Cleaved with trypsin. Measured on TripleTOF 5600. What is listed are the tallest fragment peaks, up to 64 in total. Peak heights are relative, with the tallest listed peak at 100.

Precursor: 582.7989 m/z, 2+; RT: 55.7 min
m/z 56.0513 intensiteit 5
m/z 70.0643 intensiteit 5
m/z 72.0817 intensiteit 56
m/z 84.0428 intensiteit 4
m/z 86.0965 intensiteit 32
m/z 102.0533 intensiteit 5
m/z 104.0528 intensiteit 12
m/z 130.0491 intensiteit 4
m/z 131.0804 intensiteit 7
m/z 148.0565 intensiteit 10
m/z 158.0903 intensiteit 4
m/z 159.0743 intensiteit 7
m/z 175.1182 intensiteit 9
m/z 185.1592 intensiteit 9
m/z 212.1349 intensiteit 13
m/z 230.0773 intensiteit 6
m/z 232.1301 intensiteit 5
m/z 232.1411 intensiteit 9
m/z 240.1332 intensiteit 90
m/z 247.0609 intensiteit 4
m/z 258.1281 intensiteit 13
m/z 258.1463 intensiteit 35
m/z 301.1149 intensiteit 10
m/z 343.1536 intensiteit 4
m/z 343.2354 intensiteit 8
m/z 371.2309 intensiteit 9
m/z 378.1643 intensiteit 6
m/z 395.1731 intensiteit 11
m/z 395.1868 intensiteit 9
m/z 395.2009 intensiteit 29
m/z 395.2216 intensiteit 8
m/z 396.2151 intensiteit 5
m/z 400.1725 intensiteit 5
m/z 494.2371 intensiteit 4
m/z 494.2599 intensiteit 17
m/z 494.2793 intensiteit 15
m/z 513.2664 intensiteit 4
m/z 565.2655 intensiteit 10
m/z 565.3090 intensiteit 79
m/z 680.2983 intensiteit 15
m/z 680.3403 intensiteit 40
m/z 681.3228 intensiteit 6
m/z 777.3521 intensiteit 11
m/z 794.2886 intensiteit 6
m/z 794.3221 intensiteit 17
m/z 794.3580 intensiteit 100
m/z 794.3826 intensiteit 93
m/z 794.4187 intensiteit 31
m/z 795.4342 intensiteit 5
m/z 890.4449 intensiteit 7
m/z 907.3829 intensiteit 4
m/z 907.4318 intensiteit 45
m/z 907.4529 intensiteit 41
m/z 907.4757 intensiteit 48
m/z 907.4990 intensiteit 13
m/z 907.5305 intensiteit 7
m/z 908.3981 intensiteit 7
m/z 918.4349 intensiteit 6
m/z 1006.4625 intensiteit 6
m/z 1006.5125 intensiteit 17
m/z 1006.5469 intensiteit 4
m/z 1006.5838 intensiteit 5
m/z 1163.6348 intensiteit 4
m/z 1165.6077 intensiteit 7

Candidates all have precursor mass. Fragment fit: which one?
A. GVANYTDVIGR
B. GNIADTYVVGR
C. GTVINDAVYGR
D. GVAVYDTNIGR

Answer: C

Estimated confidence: very high, 99%
Ion assignments: immonium V at 72.0817; immonium L/I at 86.0965; a2 at 131.0804; y1-17 at 158.0903; b2 at 159.0743; y1 at 175.1182; internal ND at 230.0773; y2 at 232.1411; b3-18 at 240.1332; b3 at 258.1463; internal NDA at 301.1149; a4 at 343.2354; b4 at 371.2309; y3-17 at 378.1643; y3 at 395.2009; y4 at 494.2793; y5 at 565.3090; y6 at 680.3403; y7-17 at 777.3521; y7 at 794.3826; y8-17 at 890.4449; y8 at 907.4529; y9 at 1006.5469